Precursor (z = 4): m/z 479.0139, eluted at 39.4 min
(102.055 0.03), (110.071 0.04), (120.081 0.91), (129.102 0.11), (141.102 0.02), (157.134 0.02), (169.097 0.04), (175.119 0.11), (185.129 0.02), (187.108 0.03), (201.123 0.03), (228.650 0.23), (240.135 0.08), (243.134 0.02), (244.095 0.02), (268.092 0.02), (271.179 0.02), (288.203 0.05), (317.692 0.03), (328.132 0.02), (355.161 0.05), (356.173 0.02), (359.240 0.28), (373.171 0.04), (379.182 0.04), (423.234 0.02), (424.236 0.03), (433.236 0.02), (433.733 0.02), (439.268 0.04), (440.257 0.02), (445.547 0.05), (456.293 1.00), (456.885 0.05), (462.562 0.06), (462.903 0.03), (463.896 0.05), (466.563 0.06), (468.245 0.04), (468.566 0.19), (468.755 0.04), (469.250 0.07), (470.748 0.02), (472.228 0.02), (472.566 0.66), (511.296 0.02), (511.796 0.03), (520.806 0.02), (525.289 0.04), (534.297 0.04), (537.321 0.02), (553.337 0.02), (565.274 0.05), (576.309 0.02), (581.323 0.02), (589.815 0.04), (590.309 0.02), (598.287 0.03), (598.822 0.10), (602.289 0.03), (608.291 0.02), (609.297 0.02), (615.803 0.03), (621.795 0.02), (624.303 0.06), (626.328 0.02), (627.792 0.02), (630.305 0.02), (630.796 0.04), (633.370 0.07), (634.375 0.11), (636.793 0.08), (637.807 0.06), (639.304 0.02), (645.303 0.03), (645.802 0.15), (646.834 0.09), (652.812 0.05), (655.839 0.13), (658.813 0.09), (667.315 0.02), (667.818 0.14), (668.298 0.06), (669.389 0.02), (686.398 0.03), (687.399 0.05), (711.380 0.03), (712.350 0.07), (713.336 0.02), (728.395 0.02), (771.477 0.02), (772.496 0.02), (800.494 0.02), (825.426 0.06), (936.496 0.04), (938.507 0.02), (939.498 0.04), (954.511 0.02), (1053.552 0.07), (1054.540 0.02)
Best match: EKDILFHALENFPAIR
How sure: 99%
PTMs: none; Chemical formula: C89H137N23O24; Bonds covered: 9 of 15; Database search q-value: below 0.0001; Source protein: ribonucleoside-diphosphate reductase (Celly_1671, F0RAT9); Measured neutral mass: 1912.026 Da
Ion assignments: a1 at 102.06 | Imm-H at 110.07 | Imm-F at 120.08 | internal PA-CO at 141.10 | internal AL-CO at 157.13 | internal PA at 169.10 | y1 at 175.12 | internal AL at 185.13 | y4++ at 228.65 | b2-H2O at 240.14 | internal LE at 243.13 | y2-NH3 at 271.18 | y2 at 288.20 | b3-H2O at 355.16 | internal FHA at 356.17 | y3 at 359.24 | b3 at 373.17 | b7-H2O++ at 433.24 | b7-H2O++ iso1 at 433.73 | y4-NH3 at 439.27 | y4 at 456.29 | b4-H2O at 468.25 | b8-H2O++ at 468.76 | b9-H2O++ at 525.29 | b9++ at 534.30 | b5-H2O at 581.32 | b10-H2O++ at 589.82 | b10-NH3++ at 590.31 | b10++ at 598.82 | b11-H2O++ at 646.83 | b11++ at 655.84 | b6-H2O at 728.40 | b8-H2O at 936.50 | b8 at 954.51

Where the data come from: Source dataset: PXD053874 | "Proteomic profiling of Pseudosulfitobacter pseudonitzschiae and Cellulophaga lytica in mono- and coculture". Species in the dataset: Cellulophaga lytica and Pseudosulfitobacter pseudonitzschiae. The peptides come from proteins digested with trypsin. Fragmentation by HCD; spectra measured on Orbitrap Exploris 480.